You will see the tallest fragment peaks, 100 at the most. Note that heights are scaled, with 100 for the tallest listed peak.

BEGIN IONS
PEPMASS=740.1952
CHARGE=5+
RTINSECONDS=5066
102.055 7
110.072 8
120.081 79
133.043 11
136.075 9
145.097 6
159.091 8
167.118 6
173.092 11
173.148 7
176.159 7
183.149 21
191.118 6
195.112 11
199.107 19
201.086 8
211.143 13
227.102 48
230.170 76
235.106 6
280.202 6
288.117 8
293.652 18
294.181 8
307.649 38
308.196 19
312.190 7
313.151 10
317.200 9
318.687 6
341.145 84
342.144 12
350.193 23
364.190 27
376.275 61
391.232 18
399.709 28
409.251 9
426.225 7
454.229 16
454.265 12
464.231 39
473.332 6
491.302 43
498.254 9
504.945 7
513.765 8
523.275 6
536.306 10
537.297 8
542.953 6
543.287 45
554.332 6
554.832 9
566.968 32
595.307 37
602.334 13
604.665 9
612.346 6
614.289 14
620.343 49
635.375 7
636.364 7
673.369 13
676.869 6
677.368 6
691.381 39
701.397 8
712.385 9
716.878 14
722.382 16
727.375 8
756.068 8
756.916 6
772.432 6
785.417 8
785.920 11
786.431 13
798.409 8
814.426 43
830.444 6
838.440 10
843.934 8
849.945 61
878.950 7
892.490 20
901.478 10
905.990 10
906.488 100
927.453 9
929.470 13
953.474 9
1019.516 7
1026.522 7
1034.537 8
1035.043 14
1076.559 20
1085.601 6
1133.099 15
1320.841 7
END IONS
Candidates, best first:
1. [TMT6plex]-SHC[Carbamidomethyl]IAEVEK[TMT6plex]DAIPENLPPLTADFAEDK[TMT6plex]	near certain
Modifications: a TMT 6/10/11-plex tag on the N-terminus, carbamidomethylation on C3, a TMT 6/10/11-plex tag on K9 and a TMT 6/10/11-plex tag on K27; Elemental formula: C155[13C]12H265N36[15N]3O52S; Error: +1.9 ppm; Share of listed intensity explained: 76%; Backbone bonds with an ion: 19 of 26; Protein: Albumin (ALB, P02769); Species: Bos taurus; Precursor neutral mass: 3695.940 Da; Order taken from the database: E8-K9, P13-E14, P17-A21, D22-F23
Identified fragments: {"376.275": "y1", "491.302": "y2", "620.343": "y3", "691.381": "y4", "953.474": "y6", "716.878": "y11^2", "830.444": "y13^2", "317.200": "b1", "454.265": "b2", "614.289": "b3", "307.649": "b3^2", "727.375": "b4", "364.190": "b4^2", "798.409": "b5", "399.709": "b5^2", "927.453": "b6", "464.231": "b6^2", "1026.522": "b7", "513.765": "b7^2", "756.916": "b9^2", "504.945": "b9^3", "814.426": "b10^2", "543.287": "b10^3", "849.945": "b11^2", "566.968": "b11^3", "906.488": "b12^2", "604.665": "b12^3", "1076.559": "b15^2", "1133.099": "b16^2", "602.334": "y3-H2O", "673.369": "y4-H2O", "145.097": "int. TA-CO", "167.118": "int. PP-CO", "173.092": "int. TA", "183.149": "int. IP-CO", "195.112": "int. PP", "199.107": "int. PE-CO", "201.086": "int. AE", "211.143": "int. IP", "227.102": "int. PE", "288.117": "int. TAD", "294.181": "int. PLT-H2O", "308.196": "int. LPP", "312.190": "int. PLT", "341.145": "int. PEN", "454.229": "int. IPEN", "498.254": "int. PLTAD", "595.307": "int. PPLTAD", "701.397": "int. VEK[TMT6plex]D", "102.055": "imm E", "110.072": "imm H", "120.081": "imm F", "133.043": "imm C(cam)", "230.170": "cleaved tag"}

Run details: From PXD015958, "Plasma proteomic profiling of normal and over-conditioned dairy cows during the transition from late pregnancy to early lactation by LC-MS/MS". The sample is from Bos taurus. Sample conditions: strain: Holstein; material: blood plasma. Protease: trypsin. Instrument: Q Exactive Plus.